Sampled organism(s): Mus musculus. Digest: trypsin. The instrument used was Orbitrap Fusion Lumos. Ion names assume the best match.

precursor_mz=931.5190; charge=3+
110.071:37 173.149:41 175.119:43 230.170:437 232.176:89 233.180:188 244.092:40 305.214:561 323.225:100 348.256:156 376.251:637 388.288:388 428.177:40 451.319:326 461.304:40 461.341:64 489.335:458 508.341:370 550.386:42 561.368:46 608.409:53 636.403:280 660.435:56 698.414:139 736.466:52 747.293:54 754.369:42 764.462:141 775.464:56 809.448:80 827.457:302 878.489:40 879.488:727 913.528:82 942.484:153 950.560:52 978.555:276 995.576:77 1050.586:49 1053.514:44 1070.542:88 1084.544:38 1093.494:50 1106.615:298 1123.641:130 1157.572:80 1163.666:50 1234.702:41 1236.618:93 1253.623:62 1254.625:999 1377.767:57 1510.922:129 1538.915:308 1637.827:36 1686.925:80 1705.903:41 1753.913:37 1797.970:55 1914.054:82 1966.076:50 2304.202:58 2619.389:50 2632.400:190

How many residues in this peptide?
It contains 16 residues.

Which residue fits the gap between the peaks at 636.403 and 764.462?
The gap comes to 128.059. The residue that fits is glutamine (Q), residue mass 128.059.

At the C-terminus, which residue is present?
Lysine [K].

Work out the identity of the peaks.
451.319 y(1) | 508.341 y(2) | 698.414 y(3) | 827.457 y(4) | 942.484 y(5) | 1070.542 y(6) | 1157.572 y(7) | 1254.625 y(8) | 1686.925 y(9) | 1914.054 y(11) | 2304.202 y(14) | 376.251 b(1) | 489.335 b(2) | 636.403 b(3) | 764.462 b(4) | 879.488 b(5) | 978.555 b(6) | 1106.615 b(7) | 1538.915 b(8) | 1966.076 b(12) | 809.448 y(4)-H2O | 1053.514 y(6)-NH3 | 1236.618 y(8)-H2O | 1797.970 y(10)-NH3 | 348.256 a(1) | 461.341 a(2) | 608.409 a(3) | 736.466 a(4) | 950.560 a(6) | 1510.922 a(8) | 244.092 internal QD | 428.177 internal PSQD | 561.368 internal QK(+304.21) | 660.435 internal VQK(+304.21) | 747.293 internal PSQDEW(+3.99) | 775.464 internal DVQK(+304.21) | 305.214 cleaved tag

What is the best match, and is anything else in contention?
{"(+304.21)-ALFQDVQK(+304.21)PSQDEW(+3.99)GK(+304.21)": 0.90}

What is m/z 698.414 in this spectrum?
The ion y(3) gives the peak at m/z 698.414; it corresponds to the last 3 residues (WGK), charge 1+.

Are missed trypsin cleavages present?
No missed sites.